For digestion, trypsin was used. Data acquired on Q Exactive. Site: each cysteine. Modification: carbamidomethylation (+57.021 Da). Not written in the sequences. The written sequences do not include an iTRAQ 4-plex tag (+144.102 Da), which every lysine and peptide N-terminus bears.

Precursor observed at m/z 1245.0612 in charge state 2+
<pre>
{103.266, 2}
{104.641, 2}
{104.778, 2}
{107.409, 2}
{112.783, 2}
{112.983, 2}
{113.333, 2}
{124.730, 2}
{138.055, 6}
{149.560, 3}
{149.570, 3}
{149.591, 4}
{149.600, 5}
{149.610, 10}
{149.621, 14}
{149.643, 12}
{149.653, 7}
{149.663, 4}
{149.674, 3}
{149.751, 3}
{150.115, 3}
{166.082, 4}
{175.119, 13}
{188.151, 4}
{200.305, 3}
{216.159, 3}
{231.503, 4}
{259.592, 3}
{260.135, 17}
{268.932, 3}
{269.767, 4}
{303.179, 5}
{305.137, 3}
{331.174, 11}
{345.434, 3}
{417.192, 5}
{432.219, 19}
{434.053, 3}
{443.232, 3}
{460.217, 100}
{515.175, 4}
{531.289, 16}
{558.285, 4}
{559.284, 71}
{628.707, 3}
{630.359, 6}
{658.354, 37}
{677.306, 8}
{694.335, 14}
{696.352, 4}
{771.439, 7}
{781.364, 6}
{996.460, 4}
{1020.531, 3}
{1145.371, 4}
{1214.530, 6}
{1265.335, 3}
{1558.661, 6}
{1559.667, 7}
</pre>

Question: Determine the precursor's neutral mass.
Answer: Neutral mass = 2 × (m/z − 1.00728) = 2488.108 Da.

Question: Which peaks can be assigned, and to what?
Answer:
mz,ion
175.12,y1
260.14,b1
303.18,a2
331.17,b2
417.19,y3-NH3
432.22,a3
460.22,b3
531.29,a4
559.28,b4
630.36,a5
658.35,b5
677.31,y5-NH3
694.34,y5
771.44,b6
781.36,y6
996.46,y8
1214.53,y10
1558.66,y14
1559.67,y14 13C

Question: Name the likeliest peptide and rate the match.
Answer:
* DAEVVLCGGTESMSQSPYCVR [99%]